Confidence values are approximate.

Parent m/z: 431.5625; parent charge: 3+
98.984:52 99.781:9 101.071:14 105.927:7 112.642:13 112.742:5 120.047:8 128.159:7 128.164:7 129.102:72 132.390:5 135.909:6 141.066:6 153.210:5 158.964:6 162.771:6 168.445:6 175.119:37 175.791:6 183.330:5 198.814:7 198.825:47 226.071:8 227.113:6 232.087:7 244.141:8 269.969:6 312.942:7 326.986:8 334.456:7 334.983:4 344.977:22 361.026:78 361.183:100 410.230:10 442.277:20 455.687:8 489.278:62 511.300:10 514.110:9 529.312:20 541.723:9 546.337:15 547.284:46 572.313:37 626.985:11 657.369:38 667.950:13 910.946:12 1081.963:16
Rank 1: SRVVSQM[+15.9949]KGER
Probability: 99%
Elemental formula: C51H93N19O18S
Bond coverage: 7 of 10
Order taken from the database: S1-R2, G9-E10
Labelled peaks:
98.984 52 ?
99.781 9 ?
101.071 14 imm. Q
105.927 7 ?
112.642 13 ?
112.742 5 ?
120.047 8 ?
128.159 7 ?
128.164 7 ?
129.102 72 ?
132.390 5 ?
135.909 6 ?
141.066 6 ?
153.210 5 ?
158.964 6 ?
162.771 6 ?
168.445 6 ?
175.119 37 y1
175.791 6 ?
183.330 5 ?
198.814 7 ?
198.825 47 ?
226.071 8 ?
227.113 6 b2-NH3
232.087 7 ?
244.141 8 b2
269.969 6 ?
312.942 7 ?
326.986 8 ?
334.456 7 ?
334.983 4 ?
344.977 22 ?
361.026 78 ?
361.183 100 y3
410.230 10 precursor-CH4SO+++
442.277 20 b4
455.687 8 ?
489.278 62 y4
511.300 10 b5-H2O
514.110 9 ?
529.312 20 b5
541.723 9 ?
546.337 15 ?
547.284 46 ?
572.313 37 y5-CH4SO
626.985 11 ?
657.369 38 b6
667.950 13 ?
910.946 12 ?
1081.963 16 ?

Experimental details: This one is from Schistosoma mansoni. Sample conditions: material: esophageal fragment; time: adult, 45 days after mouse infection. Digested with trypsin.